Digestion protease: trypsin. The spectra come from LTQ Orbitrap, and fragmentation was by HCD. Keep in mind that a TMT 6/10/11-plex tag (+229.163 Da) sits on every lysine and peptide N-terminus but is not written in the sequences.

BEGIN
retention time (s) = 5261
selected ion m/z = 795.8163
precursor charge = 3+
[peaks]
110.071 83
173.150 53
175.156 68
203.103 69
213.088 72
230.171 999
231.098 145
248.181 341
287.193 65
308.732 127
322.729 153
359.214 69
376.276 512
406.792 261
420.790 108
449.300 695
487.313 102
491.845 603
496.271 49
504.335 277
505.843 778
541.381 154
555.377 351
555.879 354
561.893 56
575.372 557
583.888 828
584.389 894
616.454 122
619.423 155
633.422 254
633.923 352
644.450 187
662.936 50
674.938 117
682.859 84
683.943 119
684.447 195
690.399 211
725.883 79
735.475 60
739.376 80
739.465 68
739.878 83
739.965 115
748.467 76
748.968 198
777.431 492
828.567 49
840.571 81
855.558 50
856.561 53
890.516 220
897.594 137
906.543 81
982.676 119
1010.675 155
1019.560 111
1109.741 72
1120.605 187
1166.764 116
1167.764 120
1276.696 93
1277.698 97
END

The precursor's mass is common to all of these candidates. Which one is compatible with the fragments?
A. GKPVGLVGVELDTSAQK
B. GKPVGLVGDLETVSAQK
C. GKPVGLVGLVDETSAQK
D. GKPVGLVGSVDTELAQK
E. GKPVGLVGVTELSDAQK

E: GKPVGLVGVTELSDAQK.

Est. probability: 99%
Ion assignments: 230.17 tag ion; 584.39 b8^2 iso1; 583.89 b8^2; 505.84 b6^2; 449.30 b5^2; 575.37 y3; 376.28 y1; 777.43 y5; 555.88 b7^2 iso1; 633.92 b9^2 iso1; 555.38 b7^2; 504.34 y2; 633.42 b9^2; 890.52 y6; 690.40 y4; 684.45 b10^2 iso1; 1120.61 y8; 644.45 b2; 1010.68 b6; 322.73 b2^2; 231.10 int(TE); 897.59 b5; 616.45 a2; 1167.76 b8 iso1; 982.68 a6; 683.94 b10^2; 674.94 b10-H2O^2; 1166.76 b8; 739.97 b11-H2O^2 iso1; 1019.56 y7; 420.79 b4^2; 487.31 y2-NH3; 1277.70 y10 iso1; 1276.70 y10; 840.57 b4; 748.47 b11^2; 213.09 int(TE-H2O); 1109.74 b7; 203.10 int(TE-CO); 739.47 b11-H2O^2; 287.19 b1